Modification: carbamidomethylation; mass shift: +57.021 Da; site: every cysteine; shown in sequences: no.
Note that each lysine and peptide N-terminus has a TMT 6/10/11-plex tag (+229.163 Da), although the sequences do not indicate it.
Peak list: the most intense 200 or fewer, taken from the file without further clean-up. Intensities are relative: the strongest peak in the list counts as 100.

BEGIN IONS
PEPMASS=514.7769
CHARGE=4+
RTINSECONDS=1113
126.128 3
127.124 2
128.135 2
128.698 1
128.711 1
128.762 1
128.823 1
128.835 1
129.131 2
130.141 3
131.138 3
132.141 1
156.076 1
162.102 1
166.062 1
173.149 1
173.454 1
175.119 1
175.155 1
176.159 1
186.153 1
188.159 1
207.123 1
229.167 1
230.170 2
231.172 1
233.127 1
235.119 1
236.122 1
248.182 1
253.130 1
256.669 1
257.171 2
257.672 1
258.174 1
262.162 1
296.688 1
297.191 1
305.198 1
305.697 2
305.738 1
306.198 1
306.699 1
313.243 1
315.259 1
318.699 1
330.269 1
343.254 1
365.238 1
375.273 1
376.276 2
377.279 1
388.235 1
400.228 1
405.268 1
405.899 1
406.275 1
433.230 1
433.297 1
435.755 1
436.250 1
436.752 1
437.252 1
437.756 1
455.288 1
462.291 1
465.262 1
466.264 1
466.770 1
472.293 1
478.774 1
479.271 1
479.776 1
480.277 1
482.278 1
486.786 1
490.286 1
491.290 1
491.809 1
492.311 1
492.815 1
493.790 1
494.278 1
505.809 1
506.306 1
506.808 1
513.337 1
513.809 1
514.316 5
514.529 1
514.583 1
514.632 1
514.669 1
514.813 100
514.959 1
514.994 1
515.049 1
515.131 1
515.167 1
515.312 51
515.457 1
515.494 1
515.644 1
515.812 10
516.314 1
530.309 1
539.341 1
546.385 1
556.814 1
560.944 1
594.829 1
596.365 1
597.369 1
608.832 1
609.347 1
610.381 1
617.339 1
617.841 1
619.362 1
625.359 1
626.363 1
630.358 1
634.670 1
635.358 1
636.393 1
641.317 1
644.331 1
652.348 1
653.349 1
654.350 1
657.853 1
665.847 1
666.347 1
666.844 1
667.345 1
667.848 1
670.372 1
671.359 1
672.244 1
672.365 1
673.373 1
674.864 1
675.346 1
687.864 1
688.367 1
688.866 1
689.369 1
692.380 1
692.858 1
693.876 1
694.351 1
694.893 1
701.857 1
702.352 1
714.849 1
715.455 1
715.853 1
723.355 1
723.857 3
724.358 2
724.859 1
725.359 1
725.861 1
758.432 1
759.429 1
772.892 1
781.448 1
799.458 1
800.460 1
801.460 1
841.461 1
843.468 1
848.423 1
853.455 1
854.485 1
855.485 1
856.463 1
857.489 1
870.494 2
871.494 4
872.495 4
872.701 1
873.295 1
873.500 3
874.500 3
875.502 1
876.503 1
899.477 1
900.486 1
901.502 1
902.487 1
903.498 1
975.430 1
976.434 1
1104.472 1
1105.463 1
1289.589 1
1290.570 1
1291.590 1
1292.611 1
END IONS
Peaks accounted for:
376.276,y1
257.171,y2++
610.381,y3
305.697,y3++
641.317,y9++
343.254,b1
472.293,b2
619.362,b3
388.235,b4++
493.790,b6++
608.832,b8++
666.347,b9++
723.857,b10++
560.944,b12+++
848.423,y12-H2O++
758.432,b4-NH3
714.849,b10-H2O++
315.259,a1
672.244,internal PNTEDD
230.170,whole tag
126.128,tag reporter
127.124,tag reporter
128.135,tag reporter
129.131,tag reporter
130.141,tag reporter
131.138,tag reporter
132.141,tag reporter M+1
231.172,whole tag M+1
257.672,y2++ M+1
258.174,y2++ M+2
306.198,y3++ M+1
306.699,y3++ M+2
377.279,y1 M+1
666.844,b9++ M+1
667.345,b9++ M+2
667.848,b9++ M+3
724.358,b10++ M+1
724.859,b10++ M+2
725.359,b10++ M+3
759.429,b4-NH3 M+1
Best candidate: IEFRPNTEDDPHK
Confidence: 99%
Modified residues: only the fixed ones | Chemical formula: C85[13C]8H144N22[15N]2O28 | Backbone bonds with an ion: 10 of 12 | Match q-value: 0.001 | Neutral mass: 2055.078 Da

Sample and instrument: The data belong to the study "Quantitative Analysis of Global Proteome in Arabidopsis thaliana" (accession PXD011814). Sample origin: Arabidopsis thaliana. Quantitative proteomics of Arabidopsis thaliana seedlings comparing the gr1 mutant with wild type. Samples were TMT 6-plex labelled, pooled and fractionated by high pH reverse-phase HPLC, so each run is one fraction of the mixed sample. Digested with trypsin. The spectra come from Q Exactive, and fragmentation was by HCD.